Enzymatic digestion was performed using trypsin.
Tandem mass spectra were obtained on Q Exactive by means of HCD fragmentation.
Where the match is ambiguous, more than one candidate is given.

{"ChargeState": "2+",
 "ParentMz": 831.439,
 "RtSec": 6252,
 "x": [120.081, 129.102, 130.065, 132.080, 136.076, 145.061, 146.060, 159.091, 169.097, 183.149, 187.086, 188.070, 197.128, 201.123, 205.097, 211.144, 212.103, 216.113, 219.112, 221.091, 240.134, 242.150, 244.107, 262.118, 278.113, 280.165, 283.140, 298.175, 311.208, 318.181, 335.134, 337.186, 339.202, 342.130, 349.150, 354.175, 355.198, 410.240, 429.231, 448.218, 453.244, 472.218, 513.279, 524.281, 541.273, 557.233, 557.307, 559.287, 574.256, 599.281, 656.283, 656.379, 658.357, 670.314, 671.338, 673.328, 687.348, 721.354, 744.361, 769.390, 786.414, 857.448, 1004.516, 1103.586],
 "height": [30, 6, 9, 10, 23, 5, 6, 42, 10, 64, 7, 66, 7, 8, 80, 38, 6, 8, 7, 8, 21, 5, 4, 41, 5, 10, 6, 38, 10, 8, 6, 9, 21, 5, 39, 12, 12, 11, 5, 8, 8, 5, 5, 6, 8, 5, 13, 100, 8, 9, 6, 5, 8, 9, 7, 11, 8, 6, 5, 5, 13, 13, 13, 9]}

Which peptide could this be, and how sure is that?
  IGYNPAAVAFVPISGW, confident

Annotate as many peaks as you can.
y5 at 559.29, y1 at 205.10, PI-CO internal at 183.15, imm. W at 159.09, y2 at 262.12, y3 at 349.15, PI internal at 211.14, PIS internal at 298.18, imm. F at 120.08, imm. Y at 136.08, PAAV internal at 339.20, PAA internal at 240.13, PAAVAF internal at 557.31, b10 at 1004.52, b9 at 857.45, b8 at 786.41, PISG internal at 355.20, NPAA internal at 354.18, PAAVA internal at 410.24, PIS-H2O internal at 280.17, PA internal at 169.10, b11 at 1103.59, b7-NH3 at 670.31, b6-NH3 at 599.28, y6 at 658.36, b7 at 687.35, IS internal at 201.12, y5-H2O at 541.27, GY internal at 221.09, VAF internal at 318.18, b4 at 448.22, AF internal at 219.11, y1-H2O at 187.09, VP internal at 197.13, GYN internal at 335.13, NP internal at 212.10, NPA internal at 283.14, YN internal at 278.11, SG internal at 145.06, b8-NH3 at 769.39, AAV internal at 242.15, y2-H2O at 244.11

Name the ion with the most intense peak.
That peak, m/z 559.287, is y5: the last 5 residues (PISGW), charge 1+.

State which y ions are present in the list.
y1, y2, y3, y5 and y6.

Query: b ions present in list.
b4, b7, b8, b9, b10 and b11.